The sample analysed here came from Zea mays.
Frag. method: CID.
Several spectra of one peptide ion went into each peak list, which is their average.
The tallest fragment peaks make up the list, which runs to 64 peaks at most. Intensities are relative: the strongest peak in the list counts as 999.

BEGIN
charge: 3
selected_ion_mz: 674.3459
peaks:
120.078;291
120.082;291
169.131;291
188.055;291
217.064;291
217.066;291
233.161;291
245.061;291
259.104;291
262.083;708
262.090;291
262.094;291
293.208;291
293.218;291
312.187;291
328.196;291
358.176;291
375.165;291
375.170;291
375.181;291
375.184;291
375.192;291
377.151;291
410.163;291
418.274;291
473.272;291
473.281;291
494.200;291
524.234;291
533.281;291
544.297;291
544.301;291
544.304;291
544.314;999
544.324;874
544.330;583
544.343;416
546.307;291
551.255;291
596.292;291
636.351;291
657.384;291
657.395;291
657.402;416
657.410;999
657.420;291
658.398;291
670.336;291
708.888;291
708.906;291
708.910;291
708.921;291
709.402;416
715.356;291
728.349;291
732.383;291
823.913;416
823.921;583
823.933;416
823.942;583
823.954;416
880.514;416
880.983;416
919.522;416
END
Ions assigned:
120.082 → Imm-F
245.061 → b2-NH3
262.083 → b2
328.196 → y3-NH3
375.170 → b3
473.281 → y4
544.297 → y10-NH3(2+)
544.324 → y5
657.402 → y6
658.398 → y6 13C
708.906 → y13(2+)
709.402 → y13(2+) 13C
823.933 → y15(2+)
Candidate: M(ox)NIDDGRVVSNFIAQAVR - 0.90
Theoretical neutral mass: 2020.0160 Da
Explained intensity: 22%
Residues whose order the peaks leave open: M1-N2, G6-F12, Q15-R18